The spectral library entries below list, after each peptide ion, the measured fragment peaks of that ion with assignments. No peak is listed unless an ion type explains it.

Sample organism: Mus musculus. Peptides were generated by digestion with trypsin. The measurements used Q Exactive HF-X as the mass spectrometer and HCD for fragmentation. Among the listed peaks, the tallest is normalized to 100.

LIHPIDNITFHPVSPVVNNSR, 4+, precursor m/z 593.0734
x 169.133; intensity 25; assignment internal PV-CO
x 175.119; intensity 26; assignment y1
x 183.149; intensity 10; assignment internal PI-CO
x 197.128; intensity 15; assignment internal PV
x 199.180; intensity 14; assignment a2
x 211.144; intensity 7; assignment internal PI
x 227.176; intensity 13; assignment b2
x 284.161; intensity 10; assignment internal PVS
x 346.223; intensity 8; assignment b3-H2O
x 364.234; intensity 55; assignment b3
x 376.195; intensity 16; assignment y3
x 386.181; intensity 8; assignment internal TFH
x 473.210; intensity 13; assignment y4-NH3
x 490.237; intensity 84; assignment y4
x 572.274; intensity 14; assignment y5-NH3
x 589.305; intensity 100; assignment y5
x 651.349; intensity 17; assignment b11(2+)
x 688.375; intensity 12; assignment y6
x 783.924; intensity 34; assignment y14(2+)
x 792.931; intensity 33; assignment b14(2+)
x 803.441; intensity 17; assignment b7
x 890.983; intensity 8; assignment b16(2+)
x 1068.584; intensity 12; assignment y10
x 1164.634; intensity 7; assignment b10
x 1301.699; intensity 8; assignment b11
Probability: 99%

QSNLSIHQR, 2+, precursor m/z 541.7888
x 84.045; intensity 40; assignment Q-NH3 immonium
x 86.097; intensity 67; assignment L/I immonium
x 87.056; intensity 14; assignment N immonium
x 101.071; intensity 50; assignment a1
x 110.072; intensity 39; assignment H immonium
x 175.119; intensity 100; assignment y1
x 198.087; intensity 29; assignment b2-H2O
x 216.098; intensity 30; assignment b2
x 303.177; intensity 36; assignment y2
x 313.114; intensity 44; assignment b3-NH3
x 426.195; intensity 12; assignment b4-NH3
x 440.236; intensity 67; assignment y3
x 532.785; intensity 82; assignment parent-H2O(2+)
x 533.279; intensity 68; assignment parent-NH3(2+)
x 553.320; intensity 32; assignment y4
x 640.352; intensity 90; assignment y5
x 753.437; intensity 24; assignment y6
x 763.374; intensity 4; assignment b7-NH3
x 850.448; intensity 3; assignment y7-NH3
x 867.478; intensity 29; assignment y7
x 954.508; intensity 13; assignment y8
Probability: 99%